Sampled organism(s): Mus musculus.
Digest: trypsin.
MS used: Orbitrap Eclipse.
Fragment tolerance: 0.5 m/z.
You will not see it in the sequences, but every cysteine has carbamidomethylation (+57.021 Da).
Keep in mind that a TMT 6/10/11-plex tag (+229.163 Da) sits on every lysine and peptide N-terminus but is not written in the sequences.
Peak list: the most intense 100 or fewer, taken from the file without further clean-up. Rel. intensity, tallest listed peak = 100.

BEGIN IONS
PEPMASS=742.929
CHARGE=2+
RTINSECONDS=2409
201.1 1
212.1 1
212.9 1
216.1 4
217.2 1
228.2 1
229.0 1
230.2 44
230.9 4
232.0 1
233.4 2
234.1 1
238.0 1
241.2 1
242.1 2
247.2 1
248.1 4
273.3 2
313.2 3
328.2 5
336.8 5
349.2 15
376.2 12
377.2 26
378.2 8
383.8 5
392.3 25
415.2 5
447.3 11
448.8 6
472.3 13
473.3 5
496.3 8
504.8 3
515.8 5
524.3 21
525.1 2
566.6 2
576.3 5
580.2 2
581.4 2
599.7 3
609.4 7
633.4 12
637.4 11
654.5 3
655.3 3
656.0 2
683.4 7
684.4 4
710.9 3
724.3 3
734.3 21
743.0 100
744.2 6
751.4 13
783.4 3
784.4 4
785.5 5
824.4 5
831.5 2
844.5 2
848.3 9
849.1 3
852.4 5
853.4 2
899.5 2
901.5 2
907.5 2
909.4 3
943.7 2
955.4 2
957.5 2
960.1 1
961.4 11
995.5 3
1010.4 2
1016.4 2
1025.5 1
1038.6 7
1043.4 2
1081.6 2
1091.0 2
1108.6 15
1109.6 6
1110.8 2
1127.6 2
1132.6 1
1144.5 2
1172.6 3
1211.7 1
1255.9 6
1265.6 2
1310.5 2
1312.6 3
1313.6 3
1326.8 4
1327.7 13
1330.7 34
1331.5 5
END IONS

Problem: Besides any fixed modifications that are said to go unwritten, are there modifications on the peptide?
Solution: No, nothing to report.

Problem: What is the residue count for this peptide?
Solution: The peptide has 9 residues.

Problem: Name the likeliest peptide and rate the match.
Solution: {"FFLNTGEAK": 0.99}

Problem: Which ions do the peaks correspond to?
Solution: 349.2 -> a1, 376.2 -> y1, 377.2 -> b1, 378.2 -> b1 iso1, 447.3 -> y2, 472.3 -> y7-18^2+, 496.3 -> a2, 524.3 -> b2, 576.3 -> y3, 609.4 -> a3, 633.4 -> y4, 637.4 -> b3, 751.4 -> b4, 831.5 -> y6-17, 848.3 -> y6, 852.4 -> b5, 853.4 -> b5 iso1, 909.4 -> b6, 961.4 -> y7, 1038.6 -> b7, 1081.6 -> a8, 1108.6 -> y8

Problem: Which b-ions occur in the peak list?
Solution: b1, b2, b3, b4, b5, b6 and b7.

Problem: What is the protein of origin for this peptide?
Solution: Inactive pancreatic lipase-related protein 1 (Pnliprp1, Q5BKQ4), residues 343 to 351.